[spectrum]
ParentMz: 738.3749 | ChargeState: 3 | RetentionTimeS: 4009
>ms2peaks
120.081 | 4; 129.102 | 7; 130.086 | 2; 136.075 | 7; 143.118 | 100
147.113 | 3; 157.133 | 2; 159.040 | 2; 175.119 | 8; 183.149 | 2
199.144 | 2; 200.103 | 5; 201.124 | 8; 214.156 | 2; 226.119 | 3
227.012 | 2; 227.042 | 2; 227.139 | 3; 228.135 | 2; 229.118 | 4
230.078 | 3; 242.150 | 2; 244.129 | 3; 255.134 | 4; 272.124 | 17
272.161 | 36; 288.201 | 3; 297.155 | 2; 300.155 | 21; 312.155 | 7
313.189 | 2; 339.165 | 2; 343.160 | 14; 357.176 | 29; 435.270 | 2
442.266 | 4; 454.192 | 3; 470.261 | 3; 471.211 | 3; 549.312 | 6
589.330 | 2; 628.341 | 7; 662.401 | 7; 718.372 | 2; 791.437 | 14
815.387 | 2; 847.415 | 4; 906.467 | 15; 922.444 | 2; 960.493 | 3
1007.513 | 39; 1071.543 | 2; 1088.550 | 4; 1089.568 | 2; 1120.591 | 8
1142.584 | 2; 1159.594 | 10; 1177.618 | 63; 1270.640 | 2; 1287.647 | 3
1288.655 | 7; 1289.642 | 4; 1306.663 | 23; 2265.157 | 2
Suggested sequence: (+43.01)-DLAQINDLQAQLEEANKEK
Chance of being right: 0.40
Matched peaks:
| m/z | ion |
|---|---|
| 129.102 | y(1)-H2O+ |
| 130.086 | y(1)-NH3+ |
| 147.113 | y(1)+ |
| 159.040 | b(1)+ |
| 244.129 | a(2)+ |
| 272.124 | b(2)+ |
| 343.160 | b(3)+ |
| 454.192 | b(4)-NH3+ |
| 589.330 | y(5)+ |
| 718.372 | y(6)+ |
| 847.415 | y(7)+ |
| 960.493 | y(8)+ |
| 1088.550 | y(9)+ |
| 1159.594 | y(10)+ |
| 1287.647 | y(11)+ |

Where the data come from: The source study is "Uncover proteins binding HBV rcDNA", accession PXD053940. The analysed material came from Homo sapiens. Recorded for this sample: strain: HepG2-NTCP-K7; material: cell extract; time: 5 min; extract: streptavidin bead pull-down, urea elution. The peptides result from digestion with trypsin. The spectra come from Orbitrap Exploris 480, and fragmentation was by HCD.